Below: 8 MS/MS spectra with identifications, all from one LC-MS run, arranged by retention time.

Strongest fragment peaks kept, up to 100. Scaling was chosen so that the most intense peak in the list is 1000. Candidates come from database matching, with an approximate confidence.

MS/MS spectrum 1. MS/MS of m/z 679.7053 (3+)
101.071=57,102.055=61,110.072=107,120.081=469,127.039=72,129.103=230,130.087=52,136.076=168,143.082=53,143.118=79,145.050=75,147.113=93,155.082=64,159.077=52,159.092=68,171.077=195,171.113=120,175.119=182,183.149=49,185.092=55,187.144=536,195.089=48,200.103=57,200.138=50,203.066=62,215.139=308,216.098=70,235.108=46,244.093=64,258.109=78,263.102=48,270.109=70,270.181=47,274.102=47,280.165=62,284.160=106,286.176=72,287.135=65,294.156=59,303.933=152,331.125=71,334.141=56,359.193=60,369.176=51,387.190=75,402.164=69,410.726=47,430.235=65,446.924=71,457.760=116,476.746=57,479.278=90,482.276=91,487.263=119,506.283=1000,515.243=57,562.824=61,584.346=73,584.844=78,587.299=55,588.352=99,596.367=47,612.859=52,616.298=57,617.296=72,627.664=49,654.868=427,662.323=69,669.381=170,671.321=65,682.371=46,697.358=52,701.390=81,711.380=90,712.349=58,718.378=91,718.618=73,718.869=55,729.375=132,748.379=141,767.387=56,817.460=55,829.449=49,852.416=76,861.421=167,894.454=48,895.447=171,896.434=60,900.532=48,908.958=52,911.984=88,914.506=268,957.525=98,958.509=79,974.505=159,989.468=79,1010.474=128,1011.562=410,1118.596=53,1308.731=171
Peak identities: 175.119 y(1) +R | 817.460 y(8) | 914.506 y(9) +P | 457.760 y(9) 2+ | 1011.562 y(10) +P | 506.283 y(10) 2+ | 562.824 y(11) 2+ +L | 1308.731 y(13) +PS | 654.868 y(13) 2+ | 911.984 y(18) 2+ | 215.139 b(2) +TL | 286.176 b(3) +A | 616.298 b(6) +SEN | 729.375 b(7) +I | 712.349 b(7)-NH3 | 895.447 b(9)-H2O | 896.434 b(9)-NH3 | 187.144 a(2) | 244.093 internal GGE | 331.125 internal SEN | 402.164 internal ASEN | 102.055 imm(E)
Putative peptide: TLASENIPSLPPGGELASKR - fairly confident
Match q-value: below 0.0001

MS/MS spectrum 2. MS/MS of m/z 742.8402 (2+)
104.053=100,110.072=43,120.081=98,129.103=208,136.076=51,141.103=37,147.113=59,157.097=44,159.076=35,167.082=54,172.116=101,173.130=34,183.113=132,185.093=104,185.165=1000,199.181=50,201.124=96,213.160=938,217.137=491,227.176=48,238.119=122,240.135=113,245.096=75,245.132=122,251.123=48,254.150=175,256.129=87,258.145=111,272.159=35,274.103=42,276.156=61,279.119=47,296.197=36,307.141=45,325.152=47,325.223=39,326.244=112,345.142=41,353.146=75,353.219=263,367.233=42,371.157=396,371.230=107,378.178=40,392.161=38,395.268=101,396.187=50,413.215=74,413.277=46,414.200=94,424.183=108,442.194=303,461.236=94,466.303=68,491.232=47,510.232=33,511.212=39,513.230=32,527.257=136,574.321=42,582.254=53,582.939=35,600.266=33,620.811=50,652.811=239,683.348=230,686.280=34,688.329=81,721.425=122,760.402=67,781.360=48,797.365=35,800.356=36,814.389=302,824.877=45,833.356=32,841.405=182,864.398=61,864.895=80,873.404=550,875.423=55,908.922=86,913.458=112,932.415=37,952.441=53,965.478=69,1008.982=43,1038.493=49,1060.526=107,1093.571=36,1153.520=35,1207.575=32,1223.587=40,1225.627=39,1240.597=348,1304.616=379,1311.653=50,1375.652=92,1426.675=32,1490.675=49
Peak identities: 147.113 y(1) +K | 276.156 y(2) +E | 461.236 y(4) +NA | 574.321 y(5) +I | 760.402 y(6) +W | 875.423 y(7) +D | 1038.493 y(8) +Y | 1153.520 y(9) +D | 245.132 b(2) +ML | 129.103 y(1)-H2O | 258.145 y(2)-H2O | 217.137 a(2) | 104.053 imm(M) | 136.076 imm(Y)
Putative peptide: MLSDYDWINAEK - fairly confident
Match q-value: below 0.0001

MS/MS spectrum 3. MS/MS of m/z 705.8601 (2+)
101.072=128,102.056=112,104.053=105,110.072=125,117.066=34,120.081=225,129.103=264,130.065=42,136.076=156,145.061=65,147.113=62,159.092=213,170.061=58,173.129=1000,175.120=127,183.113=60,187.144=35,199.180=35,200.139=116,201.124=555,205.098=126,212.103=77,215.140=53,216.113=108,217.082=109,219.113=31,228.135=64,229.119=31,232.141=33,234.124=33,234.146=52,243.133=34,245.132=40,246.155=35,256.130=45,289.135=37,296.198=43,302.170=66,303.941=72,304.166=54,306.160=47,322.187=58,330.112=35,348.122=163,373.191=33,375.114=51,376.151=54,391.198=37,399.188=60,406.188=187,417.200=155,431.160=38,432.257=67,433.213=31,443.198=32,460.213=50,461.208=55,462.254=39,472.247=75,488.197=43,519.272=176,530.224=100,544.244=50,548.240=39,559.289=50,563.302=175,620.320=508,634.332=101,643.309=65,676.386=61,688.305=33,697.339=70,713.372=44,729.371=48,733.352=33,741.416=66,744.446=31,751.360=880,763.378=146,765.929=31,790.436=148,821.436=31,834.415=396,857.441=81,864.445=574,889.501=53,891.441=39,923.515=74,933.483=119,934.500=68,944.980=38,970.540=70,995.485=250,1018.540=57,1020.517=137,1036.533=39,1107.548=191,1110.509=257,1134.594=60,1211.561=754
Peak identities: 175.120 y(1) +R | 232.141 y(2) +G | 432.257 y(4) +SL | 563.302 y(5) +M | 634.332 y(6) +A | 763.378 y(7) +E | 834.415 y(8) +A | 933.483 y(9) +V | 1020.517 y(10) +S | 1107.548 y(11) +S | 205.098 b(2) +FG | 304.166 b(3) +V | 391.198 b(4) +S | 373.191 b(4)-H2O | 559.289 b(6)-H2O | 697.339 p-NH3 2+ | 102.056 imm(E) | 104.053 imm(M) | 120.081 imm(F)
Putative peptide: FGVSSVAEAMSLGR - confident
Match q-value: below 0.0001
Another precursor seems to contribute: TVTDMLMTIC(+57.02)AR (2+), giving 201.124 b(2) | 246.155 y(2) | 302.170 b(3) | 406.188 y(3) | 417.200 b(4) | 519.272 y(4) | 548.240 b(5) | 620.320 y(5) | 751.360 y(6) | 864.445 y(7) | 995.485 y(8) | 1110.509 y(9) | 1211.561 y(10)

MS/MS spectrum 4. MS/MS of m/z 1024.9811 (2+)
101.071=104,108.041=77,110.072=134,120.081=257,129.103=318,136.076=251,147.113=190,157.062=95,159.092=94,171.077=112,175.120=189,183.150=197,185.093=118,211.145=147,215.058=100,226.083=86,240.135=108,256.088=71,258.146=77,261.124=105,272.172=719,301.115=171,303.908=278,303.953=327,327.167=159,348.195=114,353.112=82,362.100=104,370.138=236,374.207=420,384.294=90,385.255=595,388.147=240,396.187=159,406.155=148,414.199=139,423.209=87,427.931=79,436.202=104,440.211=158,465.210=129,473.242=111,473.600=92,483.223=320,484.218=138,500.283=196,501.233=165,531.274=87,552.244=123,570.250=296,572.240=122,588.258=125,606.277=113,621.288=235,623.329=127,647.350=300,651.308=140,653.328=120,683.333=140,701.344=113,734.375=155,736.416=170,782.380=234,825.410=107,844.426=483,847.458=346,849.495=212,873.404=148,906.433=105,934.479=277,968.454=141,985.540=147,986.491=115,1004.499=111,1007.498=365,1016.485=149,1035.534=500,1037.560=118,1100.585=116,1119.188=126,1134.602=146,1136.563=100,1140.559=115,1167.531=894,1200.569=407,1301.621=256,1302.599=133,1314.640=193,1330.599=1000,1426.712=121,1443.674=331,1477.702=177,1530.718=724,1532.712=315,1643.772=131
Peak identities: 175.120 y(1) +R | 272.172 y(2) +P | 385.255 y(3) +L | 500.283 y(4) +D | 647.350 y(5) +F | 847.458 y(7) +SI | 1007.498 y(8) +C(+57.02) | 1167.531 y(9) +C(+57.02) | 1330.599 y(10) +Y | 1443.674 y(11) +L | 1530.718 y(12) +S | 1643.772 y(13) +I | 406.155 b(5) | 606.277 b(7) +IS | 157.062 b(2)-H2O | 301.115 b(4)-H2O | 388.147 b(5)-H2O | 501.233 b(6)-H2O | 588.258 b(7)-H2O | 701.344 b(8)-H2O | 240.135 internal GSI-H2O | 258.146 internal GSI | 348.195 internal SIF | 473.242 internal FDLP | 120.081 imm(F) | 136.076 imm(Y)
Putative peptide: SSSGSISLYC(+57.02)C(+57.02)SIFDLPR - confident
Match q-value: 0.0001

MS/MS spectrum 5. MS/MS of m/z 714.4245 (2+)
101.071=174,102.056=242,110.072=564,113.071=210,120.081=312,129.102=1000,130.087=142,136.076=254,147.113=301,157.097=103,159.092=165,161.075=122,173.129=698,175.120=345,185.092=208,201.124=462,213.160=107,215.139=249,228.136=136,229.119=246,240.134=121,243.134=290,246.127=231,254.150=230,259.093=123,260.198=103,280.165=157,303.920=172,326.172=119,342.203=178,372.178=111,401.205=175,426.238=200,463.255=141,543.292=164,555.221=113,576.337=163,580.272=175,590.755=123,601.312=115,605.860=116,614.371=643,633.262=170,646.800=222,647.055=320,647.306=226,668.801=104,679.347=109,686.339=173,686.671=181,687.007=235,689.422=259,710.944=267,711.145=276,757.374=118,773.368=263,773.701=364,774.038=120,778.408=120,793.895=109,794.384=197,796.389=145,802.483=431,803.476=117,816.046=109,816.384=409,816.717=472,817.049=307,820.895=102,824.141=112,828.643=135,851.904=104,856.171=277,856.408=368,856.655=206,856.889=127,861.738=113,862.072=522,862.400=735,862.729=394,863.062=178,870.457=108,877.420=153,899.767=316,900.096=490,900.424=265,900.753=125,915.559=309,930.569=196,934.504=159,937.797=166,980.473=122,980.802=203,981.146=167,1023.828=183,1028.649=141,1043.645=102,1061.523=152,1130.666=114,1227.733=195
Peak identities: 147.113 y(1) +K | 463.255 y(4) +TNT | 576.337 y(5) +L | 689.422 y(6) +L | 930.569 y(8) +QI | 1043.645 y(9) +L | 1227.733 y(11) +PS | 614.371 y(11) 2+ | 201.124 b(2) +SL | 129.102 y(1)-H2O | 130.087 y(1)-NH3 | 605.860 y(11)-NH3 2+ | 280.165 b(3)-H2O | 173.129 a(2) | 101.071 imm(Q)
Putative peptide: SLPSLQILLTNTK - fairly confident
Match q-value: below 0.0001

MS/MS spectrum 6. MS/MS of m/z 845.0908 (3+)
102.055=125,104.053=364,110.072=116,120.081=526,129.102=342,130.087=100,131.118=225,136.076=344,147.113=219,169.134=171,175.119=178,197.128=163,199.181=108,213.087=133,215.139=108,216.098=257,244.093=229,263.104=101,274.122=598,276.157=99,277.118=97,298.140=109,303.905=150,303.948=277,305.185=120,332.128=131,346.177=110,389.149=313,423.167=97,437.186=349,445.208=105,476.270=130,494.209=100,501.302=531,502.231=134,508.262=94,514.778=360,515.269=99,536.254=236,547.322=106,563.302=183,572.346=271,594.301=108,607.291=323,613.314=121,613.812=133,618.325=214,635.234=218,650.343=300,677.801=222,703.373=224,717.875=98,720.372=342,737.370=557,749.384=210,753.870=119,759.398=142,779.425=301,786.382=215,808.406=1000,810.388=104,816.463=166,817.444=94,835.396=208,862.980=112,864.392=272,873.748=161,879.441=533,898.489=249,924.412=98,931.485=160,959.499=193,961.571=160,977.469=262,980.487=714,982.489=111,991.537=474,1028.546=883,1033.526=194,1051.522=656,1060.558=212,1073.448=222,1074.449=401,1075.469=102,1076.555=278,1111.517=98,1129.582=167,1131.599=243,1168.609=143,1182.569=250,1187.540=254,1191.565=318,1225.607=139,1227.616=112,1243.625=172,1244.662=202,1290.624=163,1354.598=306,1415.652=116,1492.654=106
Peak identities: 147.113 y(1) +K | 305.185 y(3) +SA | 501.302 y(5) +PV | 572.346 y(6) +A | 703.373 y(7) +M | 816.463 y(8) +L | 931.485 y(9) +D | 1028.546 y(10) +P | 514.778 y(10) 2+ | 1129.582 y(11) +T | 1243.625 y(12) +N | 618.325 b(5) | 864.392 b(7) +MD | 977.469 b(8) +L | 1076.555 b(9) +V | 1191.565 b(10) +D | 1290.624 b(11) +V | 129.102 y(1)-H2O | 130.087 y(1)-NH3 | 1225.607 y(12)-H2O | 613.314 y(12)-H2O 2+ | 613.812 y(12)-NH3 2+ | 720.372 y(14)-H2O 2+ | 502.231 b(4)-NH3 | 102.055 imm(E) | 104.053 imm(M) | 120.081 imm(F)
Putative peptide: KNFEVMDLVDVNTPDLMAPVSAK - fairly confident
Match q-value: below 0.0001
Another precursor seems to contribute: EMALLATSLPDGIMVK (2+), giving 332.128 b(3) | 445.208 b(4) | 547.322 y(5) | 1131.599 y(11)

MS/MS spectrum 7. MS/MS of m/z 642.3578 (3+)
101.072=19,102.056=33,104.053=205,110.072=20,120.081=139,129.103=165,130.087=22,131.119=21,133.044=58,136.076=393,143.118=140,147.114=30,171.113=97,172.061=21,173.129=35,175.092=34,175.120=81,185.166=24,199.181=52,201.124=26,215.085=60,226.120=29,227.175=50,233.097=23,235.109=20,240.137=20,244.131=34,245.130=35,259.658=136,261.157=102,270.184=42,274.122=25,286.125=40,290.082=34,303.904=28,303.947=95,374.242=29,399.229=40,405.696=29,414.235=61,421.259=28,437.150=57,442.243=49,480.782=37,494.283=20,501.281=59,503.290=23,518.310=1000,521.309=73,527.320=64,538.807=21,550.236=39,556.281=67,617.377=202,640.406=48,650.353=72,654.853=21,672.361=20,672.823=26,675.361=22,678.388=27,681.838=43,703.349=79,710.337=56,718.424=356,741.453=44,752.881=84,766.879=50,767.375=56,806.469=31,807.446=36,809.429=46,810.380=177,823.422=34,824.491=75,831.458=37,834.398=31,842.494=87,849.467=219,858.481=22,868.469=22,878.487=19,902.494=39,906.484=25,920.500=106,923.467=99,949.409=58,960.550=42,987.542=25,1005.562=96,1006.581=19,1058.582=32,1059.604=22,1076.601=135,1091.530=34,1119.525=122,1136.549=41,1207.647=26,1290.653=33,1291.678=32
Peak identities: 175.120 y(1) +R | 421.259 y(3) +FV | 518.310 y(4) +P | 259.658 y(4) 2+ | 617.377 y(5) +V | 718.424 y(6) +T | 849.467 y(7) +M | 920.500 y(8) +A | 171.113 b(2) +GL | 270.184 b(3) +V | 399.229 b(4) +E | 527.320 b(5) +K | 640.406 b(6) +L | 741.453 b(7) +T | 842.494 b(8) +T | 1005.562 b(9) +Y | 503.290 b(9) 2+ | 1076.601 b(10) +A | 538.807 b(10) 2+ | 1207.647 b(11) +M | 654.853 b(12) 2+ +T | 501.281 y(4)-NH3 | 831.458 y(7)-H2O | 902.494 y(8)-H2O | 824.491 b(8)-H2O | 987.542 b(9)-H2O | 494.283 b(9)-H2O 2+ | 1058.582 b(10)-H2O | 1291.678 b(12)-NH3 | 143.118 a(2) | 173.129 internal TV-CO | 201.124 internal TV | 215.085 internal MT-H2O | 233.097 internal MT | 235.109 internal YA | 245.130 internal PF | 102.056 imm(E) | 104.053 imm(M) | 120.081 imm(F) | 136.076 imm(Y)
Putative peptide: GLVEKLTTYAMTVPFVR - confident
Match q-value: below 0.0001

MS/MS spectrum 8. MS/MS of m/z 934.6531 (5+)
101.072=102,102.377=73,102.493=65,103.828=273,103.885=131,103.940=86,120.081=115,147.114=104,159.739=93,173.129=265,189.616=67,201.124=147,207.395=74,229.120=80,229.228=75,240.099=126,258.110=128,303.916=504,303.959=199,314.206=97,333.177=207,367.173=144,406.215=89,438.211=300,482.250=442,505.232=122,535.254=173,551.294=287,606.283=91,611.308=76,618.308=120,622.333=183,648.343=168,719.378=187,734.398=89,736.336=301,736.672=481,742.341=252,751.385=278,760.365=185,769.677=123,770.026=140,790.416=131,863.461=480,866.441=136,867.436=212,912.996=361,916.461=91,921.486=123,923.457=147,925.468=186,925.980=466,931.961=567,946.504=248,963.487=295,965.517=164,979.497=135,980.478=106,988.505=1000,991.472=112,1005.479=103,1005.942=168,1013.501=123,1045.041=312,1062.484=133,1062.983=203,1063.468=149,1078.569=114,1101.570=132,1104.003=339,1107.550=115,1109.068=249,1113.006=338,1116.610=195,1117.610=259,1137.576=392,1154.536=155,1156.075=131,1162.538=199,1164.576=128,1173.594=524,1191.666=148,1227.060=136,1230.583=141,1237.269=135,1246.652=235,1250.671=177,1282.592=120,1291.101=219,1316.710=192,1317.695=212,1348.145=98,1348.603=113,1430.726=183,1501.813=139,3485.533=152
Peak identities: 147.114 y(1) +K | 406.215 y(3) +QM | 535.254 y(4) +E | 648.343 y(5) +I | 719.378 y(6) +A | 866.441 y(7) +F | 963.487 y(8) +P | 482.250 y(8) 2+ | 1107.550 y(10) +GS | 867.436 y(15) 2+ | 931.961 y(16) 2+ +E | 988.505 y(17) 2+ +I | 1045.041 y(18) 2+ +I | 1109.068 y(19) 2+ +Q | 1173.594 y(20) 2+ +E | 201.124 b(2) +SI | 314.206 b(3) +I | 1230.583 b(10) | 1062.484 b(18) 2+ | 1113.006 b(19) 2+ +T | 742.341 b(19) 3+ | 1162.538 b(20) 2+ +V | 1227.060 b(21) 2+ +E | 1291.101 b(22) 2+ +Q | 923.457 y(16)-NH3 2+ | 979.497 y(17)-H2O 2+ | 1164.576 y(20)-H2O 2+ | 1104.003 b(19)-H2O 2+ | 1282.592 b(22)-NH3 2+ | 173.129 a(2) | 101.072 imm(Q) | 120.081 imm(F) | 1062.983 b(18) 2+ M+1
Putative peptide: SIIFEEHMDKINSC(+57.02)FSANTVEQIIENLRQDGSPFAIEQMK - fairly confident
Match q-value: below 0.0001

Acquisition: The sample material stems from Mus musculus. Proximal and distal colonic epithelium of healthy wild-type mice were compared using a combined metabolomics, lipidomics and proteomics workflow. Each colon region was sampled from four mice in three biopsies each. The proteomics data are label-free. Sample conditions: genotype: wild type; health: healthy. Proteins were cut into peptides with trypsin. The fragmentation method was HCD, and the measurements were made on Q Exactive HF-X.